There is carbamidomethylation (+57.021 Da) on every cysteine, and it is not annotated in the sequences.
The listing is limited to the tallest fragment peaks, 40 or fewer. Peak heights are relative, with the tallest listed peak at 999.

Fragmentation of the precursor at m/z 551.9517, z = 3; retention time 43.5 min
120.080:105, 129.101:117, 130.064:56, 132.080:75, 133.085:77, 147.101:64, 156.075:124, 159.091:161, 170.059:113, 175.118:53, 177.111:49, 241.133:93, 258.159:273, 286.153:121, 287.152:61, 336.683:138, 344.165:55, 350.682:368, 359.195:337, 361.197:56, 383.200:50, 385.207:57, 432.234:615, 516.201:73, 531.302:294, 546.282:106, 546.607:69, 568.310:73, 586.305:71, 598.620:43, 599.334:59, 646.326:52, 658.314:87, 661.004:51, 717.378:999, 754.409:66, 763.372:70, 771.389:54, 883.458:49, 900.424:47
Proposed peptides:
* KDAVEDLESVGKGAVH - 90%
Mods: none; Explained intensity: 12%; Organism: Homo sapiens; Neutral mass: 1652.833 Da; Order not fixed by the main ion series: D2-L7, S9-V10, G11-K12, G13-V15
Identified fragments: 156.08 = y1; 546.28 = precursor-NH3^3; 568.31 = y6; 763.37 = y15^2; 754.41 = y8; 771.39 = b7; 383.20 = y4; 883.46 = y9; 900.42 = b8

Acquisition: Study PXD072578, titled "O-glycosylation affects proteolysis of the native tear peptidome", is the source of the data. The biological material was derived from Homo sapiens. Recorded for this sample: material: tear fluid; extract: endogenous peptides (10 kDa filtrate). Peptides analyzed as is, no protease digest. Acquisition: HCD on Orbitrap Eclipse.